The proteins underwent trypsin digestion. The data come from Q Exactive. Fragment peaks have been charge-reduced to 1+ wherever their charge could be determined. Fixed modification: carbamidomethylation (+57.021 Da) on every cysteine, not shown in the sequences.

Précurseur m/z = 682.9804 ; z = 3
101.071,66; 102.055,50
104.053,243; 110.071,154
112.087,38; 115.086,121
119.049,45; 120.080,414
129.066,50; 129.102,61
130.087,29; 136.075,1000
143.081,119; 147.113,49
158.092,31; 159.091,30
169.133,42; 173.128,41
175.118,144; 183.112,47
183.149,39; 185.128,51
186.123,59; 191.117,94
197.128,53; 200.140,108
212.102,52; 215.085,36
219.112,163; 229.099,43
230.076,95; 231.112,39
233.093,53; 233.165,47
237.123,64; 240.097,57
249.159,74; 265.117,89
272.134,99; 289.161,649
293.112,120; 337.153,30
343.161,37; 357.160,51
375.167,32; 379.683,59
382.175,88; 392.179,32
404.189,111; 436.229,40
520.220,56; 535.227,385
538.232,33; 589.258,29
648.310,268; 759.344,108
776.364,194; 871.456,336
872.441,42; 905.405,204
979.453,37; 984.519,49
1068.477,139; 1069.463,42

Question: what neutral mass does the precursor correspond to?
2045.919 Da, the result of (m/z minus 1.00728) times 3.

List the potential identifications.
  AAMTYLDNVYEQIMDNR | firm, 99%

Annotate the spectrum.
* 136.08 = immonium Y
* 289.16 = y2
* 535.23 = y4
* 648.31 = y5
* 104.05 = immonium M
* 905.41 = y7
* 776.36 = y6
* 175.12 = y1
* 1068.48 = y8
* 115.09 = a2
* 293.11 = internal-YE
* 143.08 = b2
* 404.19 = y3
* 759.34 = y6-NH3
* 272.13 = y2-NH3
* 230.08 = internal-DN
* 265.12 = internal-TY
* 101.07 = immonium Q
* 237.12 = internal-TY-CO
* 379.68 = y6-H2O 2+
* 520.22 = b5-H2O
* 233.09 = internal-MT
* 357.16 = b4-H2O
* 102.06 = immonium E
* 112.09 = immonium R-NH3
* 979.45 = b9
* 343.16 = internal-LDN
* 215.09 = internal-MT-H2O
* 538.23 = b5
* 375.17 = b4
* 392.18 = internal-YLD
* 158.09 = y1-NH3

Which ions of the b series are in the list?
b2, b4, b5 and b9.

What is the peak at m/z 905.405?
m/z 905.405 is assigned as y7, that is, the last 7 residues (EQIMDNR), charge 1+.

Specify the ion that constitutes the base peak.
Peak at m/z 136.075, assigned immonium Y: the immonium ion of tyrosine.

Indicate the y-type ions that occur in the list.
y1, y2, y3, y4, y5, y6, y7 and y8.